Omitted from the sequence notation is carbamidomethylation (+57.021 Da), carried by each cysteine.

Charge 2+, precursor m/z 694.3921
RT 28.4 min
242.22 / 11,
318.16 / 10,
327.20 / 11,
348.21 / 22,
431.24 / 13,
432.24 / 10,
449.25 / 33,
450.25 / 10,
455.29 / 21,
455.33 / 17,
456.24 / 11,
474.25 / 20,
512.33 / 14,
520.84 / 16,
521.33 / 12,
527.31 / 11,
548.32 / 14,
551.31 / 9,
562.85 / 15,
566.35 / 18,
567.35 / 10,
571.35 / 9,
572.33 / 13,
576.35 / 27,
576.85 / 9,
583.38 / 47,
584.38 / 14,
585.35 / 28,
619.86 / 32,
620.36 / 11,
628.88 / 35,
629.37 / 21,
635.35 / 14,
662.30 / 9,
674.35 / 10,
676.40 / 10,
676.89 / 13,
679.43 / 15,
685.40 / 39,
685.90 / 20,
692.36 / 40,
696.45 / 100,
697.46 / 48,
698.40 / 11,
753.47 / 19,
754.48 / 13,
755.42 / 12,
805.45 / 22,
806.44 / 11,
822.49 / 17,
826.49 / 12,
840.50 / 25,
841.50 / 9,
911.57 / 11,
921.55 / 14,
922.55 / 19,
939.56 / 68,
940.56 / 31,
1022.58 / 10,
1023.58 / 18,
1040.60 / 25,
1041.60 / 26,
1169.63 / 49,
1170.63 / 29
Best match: LKVNQIGSVTESL
Posterior probability: 50%
Alternatives: LKVNQIGSVTESI (50%)
Labelled peaks (best match): 242.22 b2 | 348.21 y3 | 431.24 y4-18 | 449.25 y4 | 450.25 y4 isotope | 455.29 b4 | 548.32 y5 | 566.35 b5-17 | 583.38 b5 | 584.38 b5 isotope | 628.88 b12^2 or y12-18^2 | 635.35 y6 | 674.35 y7-18 | 679.43 b6-17 | 685.40 prec-18^2 | 692.36 y7 | 696.45 b6 | 697.46 b6 isotope | 753.47 b7 | 805.45 y8 | 806.44 y8 isotope | 822.49 b8-18 | 840.50 b8 | 841.50 b8 isotope | 911.57 a9 | 921.55 b9-18 | 922.55 b9-17 | 939.56 b9 | 940.56 b9 isotope | 1022.58 b10-18 | 1023.58 b10-17 | 1040.60 b10 | 1169.63 b11 | 1170.63 b11 isotope

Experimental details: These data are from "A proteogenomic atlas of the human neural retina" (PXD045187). Material from Homo sapiens was analysed. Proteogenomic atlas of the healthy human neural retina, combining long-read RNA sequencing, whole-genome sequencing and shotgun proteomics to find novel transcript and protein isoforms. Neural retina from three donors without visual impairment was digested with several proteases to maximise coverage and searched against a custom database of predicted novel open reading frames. Conditions of this sample: material: neural retina; clinical group: healthy (no visual impairment). The sample was digested using chymotrypsin. Tandem mass spectra were obtained on timsTOF Pro 2. Expect fragment mass errors of up to 0.5 m/z.